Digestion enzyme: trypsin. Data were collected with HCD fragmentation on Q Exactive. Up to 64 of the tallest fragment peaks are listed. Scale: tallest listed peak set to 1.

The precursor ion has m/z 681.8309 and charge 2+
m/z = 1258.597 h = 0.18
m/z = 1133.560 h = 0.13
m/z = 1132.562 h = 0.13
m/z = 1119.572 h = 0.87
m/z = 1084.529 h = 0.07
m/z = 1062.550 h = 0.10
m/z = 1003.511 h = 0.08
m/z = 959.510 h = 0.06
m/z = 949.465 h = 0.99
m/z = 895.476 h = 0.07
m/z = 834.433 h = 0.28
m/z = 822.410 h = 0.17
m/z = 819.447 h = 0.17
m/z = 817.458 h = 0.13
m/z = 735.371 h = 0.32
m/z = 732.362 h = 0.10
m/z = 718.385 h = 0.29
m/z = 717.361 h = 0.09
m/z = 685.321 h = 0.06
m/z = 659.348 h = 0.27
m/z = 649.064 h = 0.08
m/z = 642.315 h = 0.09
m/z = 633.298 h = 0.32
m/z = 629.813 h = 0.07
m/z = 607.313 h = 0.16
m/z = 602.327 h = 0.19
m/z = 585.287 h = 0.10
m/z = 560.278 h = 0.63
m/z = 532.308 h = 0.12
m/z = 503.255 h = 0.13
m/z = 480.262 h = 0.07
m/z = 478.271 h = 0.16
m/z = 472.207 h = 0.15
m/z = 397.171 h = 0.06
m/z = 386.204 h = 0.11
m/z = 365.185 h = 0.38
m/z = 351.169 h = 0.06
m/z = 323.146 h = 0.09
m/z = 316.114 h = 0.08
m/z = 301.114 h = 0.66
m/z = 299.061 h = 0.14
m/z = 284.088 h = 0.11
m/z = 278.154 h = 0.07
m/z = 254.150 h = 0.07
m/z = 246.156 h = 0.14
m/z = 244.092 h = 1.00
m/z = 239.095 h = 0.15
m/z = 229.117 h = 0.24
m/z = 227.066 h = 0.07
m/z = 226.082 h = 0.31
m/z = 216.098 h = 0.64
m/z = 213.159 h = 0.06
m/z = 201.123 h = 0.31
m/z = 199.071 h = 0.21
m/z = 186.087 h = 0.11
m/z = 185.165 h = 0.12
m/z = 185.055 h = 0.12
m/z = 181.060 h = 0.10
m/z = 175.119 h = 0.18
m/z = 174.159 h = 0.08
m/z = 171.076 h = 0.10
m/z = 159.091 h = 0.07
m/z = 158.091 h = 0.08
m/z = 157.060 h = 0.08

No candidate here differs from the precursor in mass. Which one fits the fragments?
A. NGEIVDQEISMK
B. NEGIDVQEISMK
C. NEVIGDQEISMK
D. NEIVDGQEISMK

Best fit: B
Tally of matched b and y ions: 8 for A, 11 for B, 7 for C and 7 for D.

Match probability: 99%
Fragment ions: 201.123 [internal IS], 216.098 [a2], 226.082 [b2-H2O], 227.066 [b2-NH3], 229.117 [internal ID], 244.092 [b2], 278.154 [y2], 284.088 [b3-NH3], 301.114 [b3], 365.185 [y3], 397.171 [b4-NH3], 472.207 [internal DVQE], 478.271 [y4], 607.313 [y5], 717.361 [y6-H2O], 735.371 [y6], 834.433 [y7], 949.465 [y8], 1062.550 [y9], 1119.572 [y10]